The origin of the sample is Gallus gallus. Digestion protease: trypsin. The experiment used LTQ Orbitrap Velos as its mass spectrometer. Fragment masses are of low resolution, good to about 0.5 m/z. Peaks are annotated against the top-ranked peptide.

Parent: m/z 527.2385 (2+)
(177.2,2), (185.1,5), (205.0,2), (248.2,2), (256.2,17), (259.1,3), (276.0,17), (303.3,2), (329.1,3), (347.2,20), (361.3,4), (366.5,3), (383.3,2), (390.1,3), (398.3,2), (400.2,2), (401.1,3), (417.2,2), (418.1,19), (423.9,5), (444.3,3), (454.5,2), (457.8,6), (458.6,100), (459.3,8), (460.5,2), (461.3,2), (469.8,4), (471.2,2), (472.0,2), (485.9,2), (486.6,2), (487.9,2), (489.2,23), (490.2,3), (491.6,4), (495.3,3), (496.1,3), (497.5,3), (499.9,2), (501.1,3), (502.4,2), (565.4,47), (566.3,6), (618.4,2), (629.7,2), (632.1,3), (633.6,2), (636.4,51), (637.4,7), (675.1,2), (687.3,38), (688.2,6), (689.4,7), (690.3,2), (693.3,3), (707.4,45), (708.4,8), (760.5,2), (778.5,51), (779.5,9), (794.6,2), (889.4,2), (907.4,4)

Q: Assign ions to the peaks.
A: 361.3 y3, 565.4 y5, 636.4 y6, 707.4 y7, 778.5 y8, 469.8 y9²⁺, 276.0 b2, 347.2 b3, 418.1 b4, 489.2 b5, 693.3 b7, 907.4 b9, 618.4 y6-H2O, 689.4 y7-H2O, 760.5 y8-H2O, 329.1 b3-H2O, 400.2 b4-H2O, 471.2 b5-H2O, 889.4 b9-H2O, 490.2 b5 isotope, 566.3 y5 isotope, 637.4 y6 isotope, 708.4 y7 isotope, 779.5 y8 isotope

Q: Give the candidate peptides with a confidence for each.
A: DC[Carbamidomethyl]AAAGM[Oxidation]TLK - high

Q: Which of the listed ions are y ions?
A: y3, y5, y6, y7, y8 and y9.